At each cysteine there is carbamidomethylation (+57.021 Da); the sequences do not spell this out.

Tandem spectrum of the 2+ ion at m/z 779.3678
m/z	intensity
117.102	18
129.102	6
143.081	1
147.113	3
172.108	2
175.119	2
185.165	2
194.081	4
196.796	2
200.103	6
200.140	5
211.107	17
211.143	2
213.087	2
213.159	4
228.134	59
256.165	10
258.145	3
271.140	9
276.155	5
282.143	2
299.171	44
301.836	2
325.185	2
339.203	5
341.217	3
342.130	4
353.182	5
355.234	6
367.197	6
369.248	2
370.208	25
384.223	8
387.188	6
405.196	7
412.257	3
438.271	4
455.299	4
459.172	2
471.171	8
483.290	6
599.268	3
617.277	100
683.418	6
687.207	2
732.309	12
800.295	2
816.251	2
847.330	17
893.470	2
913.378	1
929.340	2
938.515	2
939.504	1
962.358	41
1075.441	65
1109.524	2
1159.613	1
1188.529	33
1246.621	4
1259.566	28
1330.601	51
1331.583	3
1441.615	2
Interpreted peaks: 147.113 = y1 +K | 276.155 = y2 +E | 405.196 = y3 +E | 617.277 = y5 +PD | 732.309 = y6 +D | 847.330 = y7 +D | 962.358 = y8 +D | 1075.441 = y9 +L | 1188.529 = y10 +I | 1259.566 = y11 +A | 1330.601 = y12 +A | 228.134 = b2 +VQ | 299.171 = b3 +A | 370.208 = b4 +A | 483.290 = b5 +I | 129.102 = y1-H2O | 258.145 = y2-H2O | 387.188 = y3-H2O | 599.268 = y5-H2O | 211.107 = b2-NH3 | 282.143 = b3-NH3 | 353.182 = b4-NH3 | 200.140 = a2 | 455.299 = a5 | 143.081 = internal AA | 172.108 = internal QA-CO | 200.103 = internal QA | 213.087 = internal DP | 256.165 = internal AAI | 271.140 = internal QAA | 342.130 = internal PDE | 369.248 = internal AAIL | 384.223 = internal QAAI | 459.172 = internal LDDD | 471.171 = internal PDEE
Ranking:
1. VQAAILDDDPDEEK	99%
Mods: none
Theoretical neutral mass: 1556.7206 Da
Mass error: +0.3 ppm
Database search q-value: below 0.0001

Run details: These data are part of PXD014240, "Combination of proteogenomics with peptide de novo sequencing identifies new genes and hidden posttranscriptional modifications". Organism: Sordaria macrospora. Conditions of this sample: strain: R19027 (wild type); genotype: wild type; genome: PRJNA391581; material: mycelium; time: 7 days; medium: BMM liquid medium; method: trypsin digestion, pH 8. Cleaved with trypsin.